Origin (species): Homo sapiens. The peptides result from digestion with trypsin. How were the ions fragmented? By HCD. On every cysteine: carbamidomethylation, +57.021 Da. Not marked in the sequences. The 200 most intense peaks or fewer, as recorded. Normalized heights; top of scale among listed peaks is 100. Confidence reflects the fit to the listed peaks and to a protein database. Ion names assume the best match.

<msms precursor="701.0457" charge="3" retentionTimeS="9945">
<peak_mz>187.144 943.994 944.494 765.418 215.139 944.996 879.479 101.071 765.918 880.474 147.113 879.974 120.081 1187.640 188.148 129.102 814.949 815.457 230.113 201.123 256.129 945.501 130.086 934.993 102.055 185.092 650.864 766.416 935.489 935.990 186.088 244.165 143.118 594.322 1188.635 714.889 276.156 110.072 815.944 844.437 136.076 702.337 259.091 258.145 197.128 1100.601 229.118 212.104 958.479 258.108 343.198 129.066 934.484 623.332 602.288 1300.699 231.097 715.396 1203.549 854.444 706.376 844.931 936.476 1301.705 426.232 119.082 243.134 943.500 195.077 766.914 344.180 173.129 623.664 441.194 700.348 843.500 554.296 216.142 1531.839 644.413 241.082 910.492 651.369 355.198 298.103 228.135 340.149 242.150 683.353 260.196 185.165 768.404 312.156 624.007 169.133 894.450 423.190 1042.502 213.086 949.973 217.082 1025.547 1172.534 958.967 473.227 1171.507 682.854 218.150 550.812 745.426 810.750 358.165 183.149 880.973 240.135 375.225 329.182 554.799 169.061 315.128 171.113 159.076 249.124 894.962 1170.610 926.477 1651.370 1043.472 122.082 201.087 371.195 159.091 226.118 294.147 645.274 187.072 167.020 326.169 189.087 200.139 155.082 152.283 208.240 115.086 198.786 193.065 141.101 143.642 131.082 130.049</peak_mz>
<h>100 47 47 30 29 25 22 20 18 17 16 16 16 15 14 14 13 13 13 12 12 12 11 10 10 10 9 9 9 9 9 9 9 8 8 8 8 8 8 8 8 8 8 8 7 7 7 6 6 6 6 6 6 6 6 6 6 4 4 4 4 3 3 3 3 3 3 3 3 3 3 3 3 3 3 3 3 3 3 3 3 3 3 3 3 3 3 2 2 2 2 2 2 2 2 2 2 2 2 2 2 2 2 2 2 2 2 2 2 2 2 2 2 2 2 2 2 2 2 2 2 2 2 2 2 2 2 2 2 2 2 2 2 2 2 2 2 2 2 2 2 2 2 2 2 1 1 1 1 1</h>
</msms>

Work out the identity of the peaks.
101.071	imm(Q)
102.055	imm(E)
129.102	y1-H2O
130.086	y1-NH3
147.113	y1
173.129	internal-VT-CO
187.144	a2
188.148	a2 13C
197.128	b2-H2O
201.087	internal-EA
201.123	internal-VT
212.104	internal-TQ-H2O
215.139	b2
216.142	b2 13C
229.118	internal-EV
230.113	internal-TQ
231.097	internal-Q[Deamidated]E-CO
241.082	internal-Q[Deamidated]E-H2O
242.150	internal-QL
243.134	internal-LQ[Deamidated]
258.108	internal-QE
258.145	y2-H2O
259.091	internal-Q[Deamidated]E
276.156	y2
326.169	b3-H2O
329.182	internal-VTQ
343.198	internal-TQL
344.180	b3
375.225	y3
473.227	b4
550.812	y9^2
594.322	y10^2
644.413	y5
650.864	y11^2
651.369	y11^2 13C
706.376	y12-NH3^2
714.889	y12^2
715.396	y12^2 13C
765.418	y13^2
765.918	y13^2 13C
766.416	y13^2 13C2
766.914	y13^2 13C3
814.949	y14^2
815.457	y14^2 13C
843.500	y7
879.479	y15^2
879.974	y15^2 13C
880.474	y15^2 13C2
880.973	y15^2 13C3
934.993	y16-H2O^2
935.489	y16-H2O^2 13C
935.990	y16-H2O^2 13C2
943.994	y16^2
944.494	y16^2 13C
944.996	y16^2 13C2
945.501	y16^2 13C3
1100.601	y9
1170.610	y10-NH3
1187.640	y10
1188.635	y10 13C
1300.699	y11
1301.705	y11 13C

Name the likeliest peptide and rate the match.
TLQ[Deamidated]EVTQLSQEAQRIVEK (prob. 95%)

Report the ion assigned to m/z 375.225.
Peak at m/z 375.225, assigned y3: the last 3 residues (VEK), charge 1+.

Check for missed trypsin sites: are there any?
1 (after R14).

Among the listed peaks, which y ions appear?
y1, y2, y3, y5, y7, y9, y10, y11, y12, y13, y14, y15 and y16.